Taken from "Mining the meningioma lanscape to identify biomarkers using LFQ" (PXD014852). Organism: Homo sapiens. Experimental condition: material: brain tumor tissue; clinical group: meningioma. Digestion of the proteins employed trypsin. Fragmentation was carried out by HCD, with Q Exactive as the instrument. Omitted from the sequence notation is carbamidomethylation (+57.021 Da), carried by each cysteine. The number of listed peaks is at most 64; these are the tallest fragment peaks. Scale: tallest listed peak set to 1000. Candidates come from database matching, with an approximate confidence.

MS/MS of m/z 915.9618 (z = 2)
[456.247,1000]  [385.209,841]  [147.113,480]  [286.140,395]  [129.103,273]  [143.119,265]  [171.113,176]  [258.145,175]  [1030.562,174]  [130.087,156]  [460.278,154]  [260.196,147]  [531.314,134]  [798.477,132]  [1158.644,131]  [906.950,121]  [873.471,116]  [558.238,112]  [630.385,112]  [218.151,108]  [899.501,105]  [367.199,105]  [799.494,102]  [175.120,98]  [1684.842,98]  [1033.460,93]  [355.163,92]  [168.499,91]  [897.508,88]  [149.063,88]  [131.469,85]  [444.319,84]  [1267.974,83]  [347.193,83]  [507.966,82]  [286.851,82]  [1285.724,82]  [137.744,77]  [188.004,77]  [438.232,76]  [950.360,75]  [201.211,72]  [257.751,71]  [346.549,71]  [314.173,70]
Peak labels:
- y1 +K, 147.113
- y2 +I, 260.196
- y4 +LA, 444.319
- y7 +PEQ, 798.477
- y9 +MT, 1030.562
- y10 +K, 1158.644
- b2 +AV, 171.113
- b5 +EEE, 558.238
- b9, 1033.460
- b15, 1684.842
- y1-H2O, 129.103
- y1-NH3, 130.087
- a2, 143.119
- prec-H2O++, 906.950
- internal-PEQ, 355.163
Interpretation: AVEEEDKMTPEQLAIK
Conf.: secure
Modifications: none
Theoretical neutral mass: 1829.9081 Da
Precursor error: +0.5 ppm
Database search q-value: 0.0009
Protein match: 26S proteasome non-ATPase regulatory subunit 14 (PSMD14, O00487)
Position in protein: 258-273
Species: Homo sapiens